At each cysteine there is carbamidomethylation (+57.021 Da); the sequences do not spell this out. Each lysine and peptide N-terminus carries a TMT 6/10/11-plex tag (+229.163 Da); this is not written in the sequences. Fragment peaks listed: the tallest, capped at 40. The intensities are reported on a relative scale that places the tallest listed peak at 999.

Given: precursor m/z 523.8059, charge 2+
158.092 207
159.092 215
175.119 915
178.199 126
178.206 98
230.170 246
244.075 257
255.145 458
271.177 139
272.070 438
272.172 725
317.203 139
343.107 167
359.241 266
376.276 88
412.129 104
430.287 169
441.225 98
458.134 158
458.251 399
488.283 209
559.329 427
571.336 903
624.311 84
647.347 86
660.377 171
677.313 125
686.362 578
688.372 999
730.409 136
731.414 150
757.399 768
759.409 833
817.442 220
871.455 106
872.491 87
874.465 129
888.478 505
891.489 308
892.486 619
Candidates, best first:
1) SLEEALR 50%
2) SLEEAIR 50%
I/L variants: identical fragment masses.
Peaks accounted for (top candidate):
| m/z | ion |
|---|---|
| 688.37 | b(4)+ |
| 175.12 | y(1)+ |
| 759.41 | b(5)+ |
| 559.33 | b(3)+ |
| 359.24 | y(3)+ |
| 230.17 | tag ion |
| 488.28 | y(4)+ |
| 158.09 | y(1)-NH3+ |
| 660.38 | a(4)+ |
| 430.29 | b(2)+ |
| 731.41 | a(5)+ |
| 271.18 | y(2)-NH3+ |
| 317.20 | b(1)+ |
| 730.41 | y(6)+ |
| 872.49 | b(6)+ |

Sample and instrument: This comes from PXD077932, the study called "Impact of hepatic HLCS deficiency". The sample derives from Mus musculus. The sample: run type: fraction series; material: liver; genotype: Hlcs floxed; time: 24 h fasted; tmt mix: eGFP-injected control and iCre-injected Hlcs liver knockout; fraction: 16. The digestion used trypsin. Fragmentation was carried out by HCD, with Orbitrap Fusion Lumos as the instrument.